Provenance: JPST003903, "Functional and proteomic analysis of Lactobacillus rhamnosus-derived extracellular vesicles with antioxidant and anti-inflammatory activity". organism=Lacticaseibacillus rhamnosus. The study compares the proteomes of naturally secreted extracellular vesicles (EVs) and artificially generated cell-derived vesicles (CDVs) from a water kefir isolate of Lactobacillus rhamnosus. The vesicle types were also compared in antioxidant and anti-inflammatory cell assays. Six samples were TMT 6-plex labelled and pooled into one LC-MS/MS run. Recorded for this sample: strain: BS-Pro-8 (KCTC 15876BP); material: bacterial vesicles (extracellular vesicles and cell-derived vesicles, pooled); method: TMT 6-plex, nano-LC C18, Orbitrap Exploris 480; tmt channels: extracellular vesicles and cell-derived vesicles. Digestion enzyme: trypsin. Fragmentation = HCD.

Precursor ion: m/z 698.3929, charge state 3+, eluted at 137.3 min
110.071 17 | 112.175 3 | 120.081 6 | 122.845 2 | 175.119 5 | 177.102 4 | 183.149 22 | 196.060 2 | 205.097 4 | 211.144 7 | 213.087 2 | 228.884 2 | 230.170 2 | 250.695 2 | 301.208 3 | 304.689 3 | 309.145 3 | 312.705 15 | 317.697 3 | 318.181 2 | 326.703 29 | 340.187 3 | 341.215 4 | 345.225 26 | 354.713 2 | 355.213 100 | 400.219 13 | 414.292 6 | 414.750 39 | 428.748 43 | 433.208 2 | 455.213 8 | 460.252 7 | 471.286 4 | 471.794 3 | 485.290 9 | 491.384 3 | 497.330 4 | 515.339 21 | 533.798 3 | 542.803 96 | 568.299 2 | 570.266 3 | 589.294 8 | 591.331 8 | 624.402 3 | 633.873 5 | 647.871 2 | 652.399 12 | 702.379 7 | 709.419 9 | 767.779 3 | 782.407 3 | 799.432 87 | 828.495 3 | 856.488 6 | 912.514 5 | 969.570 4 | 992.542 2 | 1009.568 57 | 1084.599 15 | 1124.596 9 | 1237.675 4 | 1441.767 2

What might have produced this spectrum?
1. (+229.16)-ALTHGFLDPIPIEDIGR - 99%

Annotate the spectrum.
imm(H) = 110.071, imm(F) = 120.081, y1 = 175.119, internal-GF-CO = 177.102, internal-PI-CO = 183.149, internal-GF = 205.097, internal-PI = 211.144, internal-DP = 213.087, intact tag = 230.170, b1 = 301.208, b4-H2O 2+ = 317.697, internal-GFL = 318.181, b4 2+ = 326.703, internal-PIE = 340.187, y3 = 345.225, b5 2+ = 355.213, y7 2+ = 400.219, b2 = 414.292, b6 2+ = 428.748, internal-GFLD = 433.208, internal-PIED = 455.213, y4 = 460.252, b7 2+ = 485.290, b3-H2O = 497.330, b3 = 515.339, b8-H2O 2+ = 533.798, b8 2+ = 542.803, internal-PIEDI = 568.299, y5 = 589.294, b9 2+ = 591.331, a4 = 624.402, b10 2+ = 647.871, b4 = 652.399, y6 = 702.379, b5 = 709.419, y7-NH3 = 782.407, y7 = 799.432, a6 = 828.495, b6 = 856.488, y8 = 912.514, b7 = 969.570, y9-NH3 = 992.542, y9 = 1009.568, b8 = 1084.599, y10 = 1124.596, y11 = 1237.675, y13 = 1441.767

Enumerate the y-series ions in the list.
y1, y3, y4, y5, y6, y7, y8, y9, y10, y11 and y13.